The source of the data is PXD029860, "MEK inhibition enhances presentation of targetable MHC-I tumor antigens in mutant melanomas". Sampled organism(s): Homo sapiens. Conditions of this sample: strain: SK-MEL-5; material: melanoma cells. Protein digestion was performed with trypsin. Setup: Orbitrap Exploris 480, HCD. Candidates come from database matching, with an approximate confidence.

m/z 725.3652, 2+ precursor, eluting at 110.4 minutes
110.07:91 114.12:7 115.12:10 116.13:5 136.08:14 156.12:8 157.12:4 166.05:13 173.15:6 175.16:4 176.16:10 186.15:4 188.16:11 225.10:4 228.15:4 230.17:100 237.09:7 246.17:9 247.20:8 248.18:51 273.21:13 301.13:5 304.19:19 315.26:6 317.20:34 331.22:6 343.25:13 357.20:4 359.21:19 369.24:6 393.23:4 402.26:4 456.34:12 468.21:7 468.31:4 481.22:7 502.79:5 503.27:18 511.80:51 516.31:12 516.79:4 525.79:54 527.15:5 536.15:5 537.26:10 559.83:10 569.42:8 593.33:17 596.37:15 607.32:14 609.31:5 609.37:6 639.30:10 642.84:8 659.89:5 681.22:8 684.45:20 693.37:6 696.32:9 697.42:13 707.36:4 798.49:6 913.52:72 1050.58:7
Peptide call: (tmt)-ILLDNDHYAM(ox)
Probability: 99%
Formula: C61[13C]4H101N14[15N]O20S
Calculated mass: 1448.7173 Da
Explained intensity: 48%
Backbone bonds with an ion: 9 of 9
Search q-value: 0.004
Taxon: Homo sapiens
Precursor neutral mass: 1448.716 Da
Specificity: one end was not made by the enzyme
What each peak is: {"166.05": "y1", "237.09": "y2", "343.25": "b1", "456.34": "b2", "569.42": "b3", "684.45": "b4", "798.49": "b5", "913.52": "b6", "1050.58": "b7", "525.79": "b7^2", "607.32": "b8^2", "642.84": "b9^2", "516.79": "b7-H2O^2", "315.26": "a1", "693.37": "p-CH4SO^2", "110.07": "immonium H", "136.08": "immonium Y", "230.17": "intact tag"}